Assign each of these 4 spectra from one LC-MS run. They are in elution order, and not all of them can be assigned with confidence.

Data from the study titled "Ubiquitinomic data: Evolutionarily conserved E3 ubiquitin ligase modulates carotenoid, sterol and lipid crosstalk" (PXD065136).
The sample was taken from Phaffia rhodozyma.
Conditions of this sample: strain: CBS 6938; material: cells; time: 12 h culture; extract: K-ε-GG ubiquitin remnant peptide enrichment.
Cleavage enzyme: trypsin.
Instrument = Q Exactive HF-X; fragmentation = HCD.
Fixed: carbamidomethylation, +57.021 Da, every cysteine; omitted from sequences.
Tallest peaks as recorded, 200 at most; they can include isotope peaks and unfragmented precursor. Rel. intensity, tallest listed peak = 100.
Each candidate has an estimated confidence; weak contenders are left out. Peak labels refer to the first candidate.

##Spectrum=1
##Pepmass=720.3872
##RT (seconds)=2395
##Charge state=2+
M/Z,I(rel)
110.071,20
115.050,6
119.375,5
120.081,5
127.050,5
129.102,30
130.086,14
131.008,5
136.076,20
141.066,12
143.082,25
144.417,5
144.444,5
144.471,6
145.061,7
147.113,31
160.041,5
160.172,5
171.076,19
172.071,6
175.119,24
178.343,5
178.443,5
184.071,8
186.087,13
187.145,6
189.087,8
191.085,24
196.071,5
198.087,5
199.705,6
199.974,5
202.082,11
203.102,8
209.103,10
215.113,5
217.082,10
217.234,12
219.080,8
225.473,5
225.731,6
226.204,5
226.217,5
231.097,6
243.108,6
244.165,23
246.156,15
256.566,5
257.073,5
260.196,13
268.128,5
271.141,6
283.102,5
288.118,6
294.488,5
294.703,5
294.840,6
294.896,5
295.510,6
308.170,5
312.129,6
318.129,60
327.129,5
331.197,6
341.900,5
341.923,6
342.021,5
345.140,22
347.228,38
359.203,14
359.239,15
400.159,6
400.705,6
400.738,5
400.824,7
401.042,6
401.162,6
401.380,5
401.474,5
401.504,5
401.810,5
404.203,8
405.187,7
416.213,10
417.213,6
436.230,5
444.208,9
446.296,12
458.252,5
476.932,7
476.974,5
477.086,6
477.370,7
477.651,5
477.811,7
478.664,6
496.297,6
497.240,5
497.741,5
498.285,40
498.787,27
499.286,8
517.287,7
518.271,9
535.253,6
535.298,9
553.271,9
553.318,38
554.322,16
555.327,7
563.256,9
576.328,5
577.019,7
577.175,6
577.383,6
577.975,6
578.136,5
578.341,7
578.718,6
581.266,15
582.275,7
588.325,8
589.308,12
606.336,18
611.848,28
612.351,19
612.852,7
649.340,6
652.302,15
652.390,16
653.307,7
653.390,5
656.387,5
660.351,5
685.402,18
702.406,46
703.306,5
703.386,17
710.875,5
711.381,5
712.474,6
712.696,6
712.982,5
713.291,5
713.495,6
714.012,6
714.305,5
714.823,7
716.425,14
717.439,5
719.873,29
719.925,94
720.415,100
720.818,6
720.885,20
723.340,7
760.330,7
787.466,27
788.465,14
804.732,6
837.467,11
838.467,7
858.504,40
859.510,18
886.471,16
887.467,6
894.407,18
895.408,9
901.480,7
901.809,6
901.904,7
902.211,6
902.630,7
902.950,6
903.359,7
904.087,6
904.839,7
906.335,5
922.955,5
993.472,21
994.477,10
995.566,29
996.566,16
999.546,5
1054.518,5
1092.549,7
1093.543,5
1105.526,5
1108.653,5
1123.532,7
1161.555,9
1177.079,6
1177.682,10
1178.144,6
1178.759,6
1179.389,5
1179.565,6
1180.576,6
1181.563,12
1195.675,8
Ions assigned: y1 = 147.11, y2 = 260.20, y3 = 347.23, y4 = 446.30, y7 = 716.43, y8 = 787.47, y9 = 858.50, y10 = 995.57, y10++ = 498.29, y12++ = 576.33, y13++ = 611.85, b2 = 217.08, b3 = 288.12, b4 = 345.14, b5 = 444.21, b6 = 581.27, b7 = 652.30, b8 = 723.34, b10 = 894.41, b11 = 993.47, b11++ = 497.24, b12 = 1092.55, b13 = 1179.57, y1-H2O = 129.10, y1-NH3 = 130.09, y14-H2O++ = 660.35, b4-H2O = 327.13, b6-H2O = 563.26, b13-H2O = 1161.56, a2 = 189.09, a5 = 416.21, a6 = 553.27, p-H2O++ = 710.88, AGN internal = 243.11, GNV internal = 271.14, VHA internal = 308.17, Imm-H = 110.07, a5 13C = 417.21, b11++ 13C = 497.74, y10++ 13C = 498.79, y10++ 13C2 = 499.29, b6 13C = 582.28, y13++ 13C = 612.35, y13++ 13C2 = 612.85, b7 13C = 653.31, p-H2O++ 13C = 711.38, y8 13C = 788.47, y9 13C = 859.51, b10 13C = 895.41, b11 13C = 994.48, y10 13C = 996.57, b12 13C = 1093.54, b13 13C = 1180.58
Proposed peptides: {"TDAGVHAAGNVVSLK selected as M+1": 0.99}
Matched intensity: 33% | Bond coverage: 12 of 14 | Organism: Phaffia rhodozyma

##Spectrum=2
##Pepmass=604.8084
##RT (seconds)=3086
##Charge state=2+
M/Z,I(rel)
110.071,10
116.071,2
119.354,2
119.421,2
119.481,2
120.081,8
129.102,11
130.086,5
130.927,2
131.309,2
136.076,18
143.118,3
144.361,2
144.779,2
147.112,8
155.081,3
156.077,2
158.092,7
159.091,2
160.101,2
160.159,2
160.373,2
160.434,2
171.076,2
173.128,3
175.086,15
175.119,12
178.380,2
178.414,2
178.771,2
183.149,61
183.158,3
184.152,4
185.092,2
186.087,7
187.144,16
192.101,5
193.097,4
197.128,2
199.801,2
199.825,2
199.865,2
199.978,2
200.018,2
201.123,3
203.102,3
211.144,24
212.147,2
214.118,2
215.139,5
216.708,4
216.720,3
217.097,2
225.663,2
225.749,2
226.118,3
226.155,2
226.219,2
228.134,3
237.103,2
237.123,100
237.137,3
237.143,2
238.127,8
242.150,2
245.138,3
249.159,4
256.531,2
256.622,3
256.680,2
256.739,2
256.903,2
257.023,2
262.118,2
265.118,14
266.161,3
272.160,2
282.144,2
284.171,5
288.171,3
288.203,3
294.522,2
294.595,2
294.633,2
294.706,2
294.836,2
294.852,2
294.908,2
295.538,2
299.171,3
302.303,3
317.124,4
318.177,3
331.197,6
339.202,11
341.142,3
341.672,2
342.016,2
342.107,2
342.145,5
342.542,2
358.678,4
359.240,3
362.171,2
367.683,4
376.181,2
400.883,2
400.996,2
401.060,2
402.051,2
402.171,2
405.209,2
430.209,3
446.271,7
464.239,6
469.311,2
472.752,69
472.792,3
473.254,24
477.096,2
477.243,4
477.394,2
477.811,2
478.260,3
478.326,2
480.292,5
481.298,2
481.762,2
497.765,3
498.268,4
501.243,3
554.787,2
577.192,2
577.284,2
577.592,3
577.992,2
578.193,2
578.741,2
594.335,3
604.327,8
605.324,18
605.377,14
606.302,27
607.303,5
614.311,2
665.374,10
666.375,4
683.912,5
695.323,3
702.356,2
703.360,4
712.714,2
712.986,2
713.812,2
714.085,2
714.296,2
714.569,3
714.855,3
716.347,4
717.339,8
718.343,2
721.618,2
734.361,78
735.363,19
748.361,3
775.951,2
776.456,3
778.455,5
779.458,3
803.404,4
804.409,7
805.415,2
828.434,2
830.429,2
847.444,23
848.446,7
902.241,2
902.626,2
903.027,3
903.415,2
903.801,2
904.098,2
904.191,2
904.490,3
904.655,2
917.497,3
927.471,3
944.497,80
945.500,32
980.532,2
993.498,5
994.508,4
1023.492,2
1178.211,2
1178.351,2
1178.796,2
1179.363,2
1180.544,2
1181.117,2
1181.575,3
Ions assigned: y1 = 175.12, y2 = 288.20, y3 = 359.24, y4 = 446.27, y6 = 734.36, y6++ = 367.68, y7 = 847.44, y8 = 944.50, y8++ = 472.75, b2 = 265.12, b3 = 362.17, y1-NH3 = 158.09, y6-H2O = 716.35, y6-NH3 = 717.34, y6-H2O++ = 358.68, y8-NH3 = 927.47, y8-NH3++ = 464.24, a2 = 237.12, PI-CO internal = 183.15, PI internal = 211.14, IQ internal = 242.15, SAL internal = 272.16, PIQ internal = 339.20, Imm-Y = 136.08, PI-CO internal 13C = 184.15, PI internal 13C = 212.15, a2 13C = 238.13, y8++ 13C = 473.25, y6-NH3 13C = 718.34, y6 13C = 735.36, y7 13C = 848.45, y8 13C = 945.50
Proposed peptides: {"TYPIQCSALR": 0.99}
Matched intensity: 54% | Bond coverage: 7 of 9 | Organism: Phaffia rhodozyma | Peptide ends: one end was not made by the enzyme

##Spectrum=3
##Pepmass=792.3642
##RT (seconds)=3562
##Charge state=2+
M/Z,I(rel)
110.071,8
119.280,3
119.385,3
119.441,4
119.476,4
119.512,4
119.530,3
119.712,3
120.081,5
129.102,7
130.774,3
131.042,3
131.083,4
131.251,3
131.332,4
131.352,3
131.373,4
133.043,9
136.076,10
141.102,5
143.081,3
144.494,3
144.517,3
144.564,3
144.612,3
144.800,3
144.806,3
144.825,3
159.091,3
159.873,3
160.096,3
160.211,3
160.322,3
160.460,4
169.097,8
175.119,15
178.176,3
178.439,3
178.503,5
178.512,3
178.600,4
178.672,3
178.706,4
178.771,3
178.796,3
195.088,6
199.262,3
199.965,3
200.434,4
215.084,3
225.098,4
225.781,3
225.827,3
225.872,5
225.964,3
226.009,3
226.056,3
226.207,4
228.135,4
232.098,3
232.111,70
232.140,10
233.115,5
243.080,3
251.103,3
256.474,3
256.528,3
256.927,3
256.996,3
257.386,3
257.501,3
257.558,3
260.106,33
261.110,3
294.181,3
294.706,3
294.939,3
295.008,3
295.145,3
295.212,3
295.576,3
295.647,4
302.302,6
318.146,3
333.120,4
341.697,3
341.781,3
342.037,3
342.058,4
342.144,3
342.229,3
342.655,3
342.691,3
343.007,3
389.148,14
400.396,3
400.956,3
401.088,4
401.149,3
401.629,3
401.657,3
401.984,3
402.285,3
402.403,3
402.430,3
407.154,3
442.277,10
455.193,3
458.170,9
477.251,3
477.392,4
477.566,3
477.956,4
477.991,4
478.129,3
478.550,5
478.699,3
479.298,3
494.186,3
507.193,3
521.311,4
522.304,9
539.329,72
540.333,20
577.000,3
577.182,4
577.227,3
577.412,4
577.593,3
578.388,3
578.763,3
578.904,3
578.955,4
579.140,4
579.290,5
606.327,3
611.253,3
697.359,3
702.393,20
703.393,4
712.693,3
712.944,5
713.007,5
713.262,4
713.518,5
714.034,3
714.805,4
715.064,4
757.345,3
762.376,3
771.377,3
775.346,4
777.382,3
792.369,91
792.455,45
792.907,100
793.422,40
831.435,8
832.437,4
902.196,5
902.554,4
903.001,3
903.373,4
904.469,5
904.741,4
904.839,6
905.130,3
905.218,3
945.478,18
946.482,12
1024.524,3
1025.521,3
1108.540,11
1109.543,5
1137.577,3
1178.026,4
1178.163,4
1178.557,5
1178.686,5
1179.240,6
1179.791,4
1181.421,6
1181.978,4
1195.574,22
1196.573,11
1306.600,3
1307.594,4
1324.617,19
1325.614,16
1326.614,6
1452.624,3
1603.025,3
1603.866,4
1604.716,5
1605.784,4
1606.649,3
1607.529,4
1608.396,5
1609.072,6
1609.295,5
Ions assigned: y1 = 175.12, y2 = 232.14, y4 = 442.28, y5 = 539.33, y6 = 702.39, y7 = 831.44, y8 = 945.48, y9 = 1108.54, y10 = 1195.57, y11 = 1324.62, b2 = 260.11, b3 = 389.15, y5-NH3 = 522.30, y10-NH3 = 1178.56, y11-H2O = 1306.60, y11-NH3 = 1307.59, b4-H2O = 458.17, a1 = 133.04, a2 = 232.11, SY internal = 251.10, YNE internal = 407.15, ESYN internal = 494.19, Imm-Y = 136.08, a2 13C = 233.12, b2 13C = 261.11, y5 13C = 540.33, y6 13C = 703.39, y7 13C = 832.44, y8 13C = 946.48, y9 13C = 1109.54, y10 13C = 1196.57, y11 13C = 1325.61, y11 13C2 = 1326.61
Proposed peptides: {"CVESYNEYPPLGR": 0.99}
Matched intensity: 35% | Bond coverage: 10 of 12 | Peptide ends: one end was not made by the enzyme

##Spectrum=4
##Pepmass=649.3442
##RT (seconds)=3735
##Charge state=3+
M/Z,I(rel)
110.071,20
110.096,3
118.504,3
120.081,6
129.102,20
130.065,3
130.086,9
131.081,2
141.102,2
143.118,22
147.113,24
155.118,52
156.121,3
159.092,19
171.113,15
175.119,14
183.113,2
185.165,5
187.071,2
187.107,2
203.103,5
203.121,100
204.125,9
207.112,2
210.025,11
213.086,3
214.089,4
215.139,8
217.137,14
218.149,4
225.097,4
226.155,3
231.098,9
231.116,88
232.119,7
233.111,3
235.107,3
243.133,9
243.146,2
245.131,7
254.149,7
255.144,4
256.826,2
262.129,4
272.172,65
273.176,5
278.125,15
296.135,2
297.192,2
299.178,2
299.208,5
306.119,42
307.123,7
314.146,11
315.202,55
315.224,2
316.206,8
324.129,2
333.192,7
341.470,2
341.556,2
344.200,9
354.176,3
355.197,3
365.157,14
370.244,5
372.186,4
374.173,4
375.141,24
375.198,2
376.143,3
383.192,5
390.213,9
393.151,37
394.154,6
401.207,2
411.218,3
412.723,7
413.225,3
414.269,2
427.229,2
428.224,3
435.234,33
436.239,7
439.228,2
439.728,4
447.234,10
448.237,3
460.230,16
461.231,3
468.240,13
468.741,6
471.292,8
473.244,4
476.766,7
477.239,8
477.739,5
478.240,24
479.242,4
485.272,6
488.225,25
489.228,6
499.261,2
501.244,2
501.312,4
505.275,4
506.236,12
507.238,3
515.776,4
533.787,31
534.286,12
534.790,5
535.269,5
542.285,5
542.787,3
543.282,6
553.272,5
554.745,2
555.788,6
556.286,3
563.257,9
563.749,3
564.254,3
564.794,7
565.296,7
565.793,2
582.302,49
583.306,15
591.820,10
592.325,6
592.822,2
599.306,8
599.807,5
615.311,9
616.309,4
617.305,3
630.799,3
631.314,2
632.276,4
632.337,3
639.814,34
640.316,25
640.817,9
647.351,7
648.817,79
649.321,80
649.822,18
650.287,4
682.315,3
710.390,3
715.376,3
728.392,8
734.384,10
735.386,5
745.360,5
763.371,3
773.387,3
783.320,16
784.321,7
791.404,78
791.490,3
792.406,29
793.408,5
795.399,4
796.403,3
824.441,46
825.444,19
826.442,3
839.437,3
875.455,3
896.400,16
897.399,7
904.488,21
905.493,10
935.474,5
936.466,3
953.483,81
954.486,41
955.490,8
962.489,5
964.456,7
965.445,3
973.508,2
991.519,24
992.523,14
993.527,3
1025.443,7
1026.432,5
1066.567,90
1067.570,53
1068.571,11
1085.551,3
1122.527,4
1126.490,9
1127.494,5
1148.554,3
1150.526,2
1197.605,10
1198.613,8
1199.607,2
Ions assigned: y3 = 314.15, y4 = 427.23, y6 = 615.31, y7 = 728.39, y8 = 875.46, y9 = 962.49, y11 = 1148.55, b3 = 299.21, b4 = 370.24, y3-H2O = 296.14, y7-H2O = 710.39, b2-NH3 = 183.11, b3-H2O++ = 141.10, b7-NH3++ = 355.20, Imm-H = 110.07, Imm-F = 120.08, y6 13C = 616.31
Proposed peptides: {"KAVAGGK[+114.0429]AGESFLSTLHSA selected as M+1": 0.40, "another sequence or form": 0.60}